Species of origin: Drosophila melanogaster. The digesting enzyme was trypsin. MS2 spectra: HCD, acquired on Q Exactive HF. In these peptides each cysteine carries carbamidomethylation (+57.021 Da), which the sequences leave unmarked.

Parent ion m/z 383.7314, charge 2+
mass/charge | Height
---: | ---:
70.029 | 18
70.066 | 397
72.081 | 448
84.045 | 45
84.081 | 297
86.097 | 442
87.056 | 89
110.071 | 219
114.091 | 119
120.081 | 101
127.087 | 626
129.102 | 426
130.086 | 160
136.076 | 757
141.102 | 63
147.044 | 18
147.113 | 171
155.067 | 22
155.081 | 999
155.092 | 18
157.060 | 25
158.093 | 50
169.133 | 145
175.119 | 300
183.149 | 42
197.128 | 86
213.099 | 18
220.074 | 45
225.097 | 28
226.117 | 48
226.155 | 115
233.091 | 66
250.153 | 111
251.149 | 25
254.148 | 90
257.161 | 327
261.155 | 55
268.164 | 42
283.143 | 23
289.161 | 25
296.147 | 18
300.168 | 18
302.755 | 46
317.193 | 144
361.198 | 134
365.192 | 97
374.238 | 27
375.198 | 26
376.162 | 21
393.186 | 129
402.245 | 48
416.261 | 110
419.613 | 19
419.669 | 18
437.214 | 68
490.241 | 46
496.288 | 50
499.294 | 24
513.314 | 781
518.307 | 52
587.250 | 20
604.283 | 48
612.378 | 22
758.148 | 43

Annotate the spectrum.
{"y1": 175.119, "y3": 317.193, "y4": 416.261, "y5": 513.314, "y5(2+)": 257.161, "y6": 612.378, "b2": 155.081, "b3": 254.148, "y1-NH3": 158.093, "y3-NH3": 300.168, "y5-NH3": 496.288, "a2": 127.087, "a3": 226.155, "internal-PV-CO": 169.133, "internal-PV": 197.128, "internal-PVA": 268.164, "immonium P": 70.066, "immonium V": 72.081}

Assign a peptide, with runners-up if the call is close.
{"GPVPVAAR": "98%"}

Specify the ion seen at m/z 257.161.
Peak at m/z 257.161, assigned y5(2+): the last 5 residues (PVAAR), charge 2+.

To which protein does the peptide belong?
IP04416p (CG15007, Q4V4U0), residues 117 to 124 (other genes whose proteins hold it: 1).

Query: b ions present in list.
b2 and b3.